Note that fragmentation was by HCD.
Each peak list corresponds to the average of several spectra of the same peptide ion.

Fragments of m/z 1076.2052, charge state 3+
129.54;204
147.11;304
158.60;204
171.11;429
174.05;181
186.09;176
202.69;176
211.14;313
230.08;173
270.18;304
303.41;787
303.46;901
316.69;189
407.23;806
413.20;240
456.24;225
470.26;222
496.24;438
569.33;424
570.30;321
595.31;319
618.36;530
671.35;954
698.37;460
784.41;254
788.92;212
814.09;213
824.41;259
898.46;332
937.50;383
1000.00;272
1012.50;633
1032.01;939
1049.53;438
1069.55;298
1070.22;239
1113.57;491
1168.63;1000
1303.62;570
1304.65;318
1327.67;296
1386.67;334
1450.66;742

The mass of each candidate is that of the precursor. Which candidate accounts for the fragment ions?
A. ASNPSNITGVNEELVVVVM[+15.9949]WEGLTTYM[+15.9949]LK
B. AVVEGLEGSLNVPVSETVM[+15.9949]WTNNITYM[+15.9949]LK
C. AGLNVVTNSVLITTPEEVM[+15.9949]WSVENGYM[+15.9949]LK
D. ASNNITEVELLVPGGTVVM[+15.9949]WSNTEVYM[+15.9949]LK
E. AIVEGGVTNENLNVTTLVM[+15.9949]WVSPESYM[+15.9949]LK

Selected: B, AVVEGLEGSLNVPVSETVM[+15.9949]WTNNITYM[+15.9949]LK. Match counts for b and y ions: 4 for A, 15 for B, 4 for C, 3 for D and 5 for E.

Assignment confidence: 98%
Interpreted peaks: 1168.63 is b12 | 671.35 is y5 | 407.23 is y3 | 1012.50 is y8 | 1113.57 is y9 | 698.37 is b7 | 171.11 is b2 | 569.33 is b6 | 937.50 is b10-H2O | 898.46 is y7 | 570.30 is y4 | 147.11 is y1 | 270.18 is b3 | 1069.55 is b11 | 824.41 is b9-H2O | 784.41 is y6 | 413.20 is internal PVSE | 1070.22 is parent-H2O+++ | 456.24 is b5